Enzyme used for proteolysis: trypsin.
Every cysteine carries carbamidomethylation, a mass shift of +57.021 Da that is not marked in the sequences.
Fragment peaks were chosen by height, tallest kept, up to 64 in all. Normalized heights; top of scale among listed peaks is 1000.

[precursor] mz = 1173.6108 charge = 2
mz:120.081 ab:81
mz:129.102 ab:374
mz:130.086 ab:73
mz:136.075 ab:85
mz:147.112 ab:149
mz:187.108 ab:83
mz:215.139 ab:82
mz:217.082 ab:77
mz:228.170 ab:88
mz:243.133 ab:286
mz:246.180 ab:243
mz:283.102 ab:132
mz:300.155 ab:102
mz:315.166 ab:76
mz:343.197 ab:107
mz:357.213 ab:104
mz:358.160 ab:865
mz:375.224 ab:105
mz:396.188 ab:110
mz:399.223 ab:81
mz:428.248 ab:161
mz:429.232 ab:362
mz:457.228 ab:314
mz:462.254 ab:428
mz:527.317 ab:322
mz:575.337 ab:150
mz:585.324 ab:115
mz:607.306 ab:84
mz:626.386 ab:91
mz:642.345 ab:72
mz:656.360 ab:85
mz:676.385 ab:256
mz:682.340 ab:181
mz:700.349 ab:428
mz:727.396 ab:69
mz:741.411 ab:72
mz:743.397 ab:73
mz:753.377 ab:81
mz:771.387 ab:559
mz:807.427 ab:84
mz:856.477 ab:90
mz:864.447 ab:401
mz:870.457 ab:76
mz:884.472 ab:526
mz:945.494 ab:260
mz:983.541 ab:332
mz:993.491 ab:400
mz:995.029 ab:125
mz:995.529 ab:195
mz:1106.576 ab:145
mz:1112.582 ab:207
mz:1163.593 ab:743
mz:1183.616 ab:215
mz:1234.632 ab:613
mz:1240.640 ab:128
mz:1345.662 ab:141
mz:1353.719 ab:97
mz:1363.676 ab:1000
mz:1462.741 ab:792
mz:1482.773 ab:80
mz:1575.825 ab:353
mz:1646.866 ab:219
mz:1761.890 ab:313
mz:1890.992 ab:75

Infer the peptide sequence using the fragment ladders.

With m/z 1173.6108 and charge 2+, the precursor has a neutral mass of 2345.207 Da.

Here is the y series, read from the C-terminus and starting from water plus a proton (19.018):
y1 147.112: +128.094 = K
y2 246.180: +99.068 = V
y3 375.224: +129.044 = E
y4 462.254: +87.030 = S
y5 575.337: +113.083 = L/I
y6 676.385: +101.048 = T
y7 807.427: +131.042 = M
y8 864.447: +57.020 = G
y9 993.491: +129.044 = E
y10 1106.576: +113.085 = L/I
y11 1163.593: +57.017 = G
y12 1234.632: +71.039 = A
y13 1363.676: +129.044 = E
y14 1462.741: +99.065 = V
y15 1575.825: +113.084 = L/I
y16 1646.866: +71.041 = A
y17 1761.890: +115.024 = D
Subtracting the last y ion from MH+: 584.32 = an unread stretch

b ions, from the N-terminus, starting at a proton (1.007):
b2 243.133: +242.126 = possibly E + L/I, or K + N
b3 358.160: +115.027 = D
b4 457.228: +99.068 = V
b5 585.324: +128.096 = K
b6 700.349: +115.025 = D
b7 771.387: +71.038 = A
b8 884.472: +113.085 = L/I
b9 983.541: +99.069 = V
b10 1112.582: +129.041 = E
b11 1183.616: +71.034 = A
b12 1240.640: +57.024 = G
b13 1353.719: +113.079 = L/I
b14 1482.773: +129.054 = E

Putting the steps together: {242.126}DVKDALVEAGLEGMTLSEVK. This is not a full sequence. Any L could be I.

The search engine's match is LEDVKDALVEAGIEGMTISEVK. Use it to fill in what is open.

Gap 242.126 -> LE (242.127)
Peptide mass: 2345.204 Da (calculated).

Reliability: almost certain
Fragment assignments:
y1-H2O 129.102
y1-NH3 130.086
y1 147.112
a2 215.139
internal SE 217.082
y2-H2O 228.170
b2 243.133
y2 246.180
internal DAL 300.155
internal KDA 315.166
internal DVK 343.197
y3-H2O 357.213
b3 358.160
y3 375.224
internal DALV 399.223
internal KDAL 428.248
a4 429.232
b4 457.228
y4 462.254
y5 575.337
b5 585.324
y6 676.385
y13++ 682.340
b6 700.349
a7 743.397
b7-H2O 753.377
b7 771.387
y7 807.427
a8 856.477
y8 864.447
b8 884.472
y18++ 945.494
b9 983.541
y9 993.491
y19++ 995.029
y19++ isotope 995.529
y10 1106.576
b10 1112.582
y11 1163.593
b11 1183.616
y12 1234.632
b12 1240.640
y13-H2O 1345.662
b13 1353.719
y13 1363.676
y14 1462.741
b14 1482.773
y15 1575.825
y16 1646.866
y17 1761.890